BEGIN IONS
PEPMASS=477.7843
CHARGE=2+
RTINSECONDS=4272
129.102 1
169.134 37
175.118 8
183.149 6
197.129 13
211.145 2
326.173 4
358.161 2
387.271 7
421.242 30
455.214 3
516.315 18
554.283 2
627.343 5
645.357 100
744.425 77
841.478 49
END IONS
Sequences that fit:
1. IPVEEVLR 0.99
Modifications: none | Calculated monoisotopic mass: 953.5546 Da | Error: -0.6 ppm | Share of listed intensity explained: 100% | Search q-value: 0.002 | From protein: Sestrin-2 (SESN2, P58004) | Protein positions: 48-55 | Precursor neutral mass: 953.554 Da
Labelled peaks:
  169.13 internal PV-28
  175.12 y1
  183.15 a2
  197.13 internal PV
  211.15 b2
  326.17 internal PVE
  358.16 internal VEE
  387.27 y3
  421.24 y7^2+
  455.21 internal PVEE
  516.32 y4
  554.28 internal PVEEV
  627.34 y5-18
  645.36 y5
  744.43 y6
  841.48 y7

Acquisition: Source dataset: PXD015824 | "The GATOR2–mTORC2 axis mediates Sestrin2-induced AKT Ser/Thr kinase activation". The sample analysed here came from Homo sapiens. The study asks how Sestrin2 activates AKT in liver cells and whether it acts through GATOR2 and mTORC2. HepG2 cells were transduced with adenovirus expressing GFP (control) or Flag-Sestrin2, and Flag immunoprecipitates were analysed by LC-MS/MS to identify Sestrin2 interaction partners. Experimental condition: strain: HepG2; material: cell lysate; extract: anti-Flag pull-down; time: 24 h after adenovirus. Cleavage enzyme: trypsin. Acquisition: HCD on Orbitrap Fusion.